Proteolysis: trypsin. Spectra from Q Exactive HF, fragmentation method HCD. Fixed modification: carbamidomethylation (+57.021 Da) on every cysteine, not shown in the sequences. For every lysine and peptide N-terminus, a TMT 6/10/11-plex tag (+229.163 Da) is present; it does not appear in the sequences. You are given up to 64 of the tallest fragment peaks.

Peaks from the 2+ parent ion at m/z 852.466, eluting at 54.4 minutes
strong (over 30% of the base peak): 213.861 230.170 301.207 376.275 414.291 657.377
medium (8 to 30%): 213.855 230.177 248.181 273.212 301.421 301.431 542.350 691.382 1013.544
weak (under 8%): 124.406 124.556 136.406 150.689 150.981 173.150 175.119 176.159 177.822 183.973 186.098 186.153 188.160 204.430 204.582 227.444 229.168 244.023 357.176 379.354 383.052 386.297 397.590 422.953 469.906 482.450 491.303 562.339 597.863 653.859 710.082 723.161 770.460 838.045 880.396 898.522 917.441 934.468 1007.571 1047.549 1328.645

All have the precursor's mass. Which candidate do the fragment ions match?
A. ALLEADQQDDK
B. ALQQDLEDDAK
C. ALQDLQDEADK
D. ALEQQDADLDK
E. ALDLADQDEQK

Candidate C, ALQDLQDEADK. b and y ions with a match: 5 for A, 7 for B, 14 for C, 5 for D and 4 for E.

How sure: 0.99
Fragment matches: 376.275 y1 +K, 491.303 y2 +D, 562.339 y3 +A, 691.382 y4 +E, 934.468 y6 +QD, 1047.549 y7 +L, 301.207 b1 +A, 414.291 b2 +L, 542.350 b3 +Q, 657.377 b4 +D, 770.460 b5 +L, 898.522 b6 +Q, 1013.544 b7 +D, 1328.645 b10 +EAD, 917.441 y6-NH3, 273.212 a1, 386.297 a2, 357.176 int LQD, 230.170 whole tag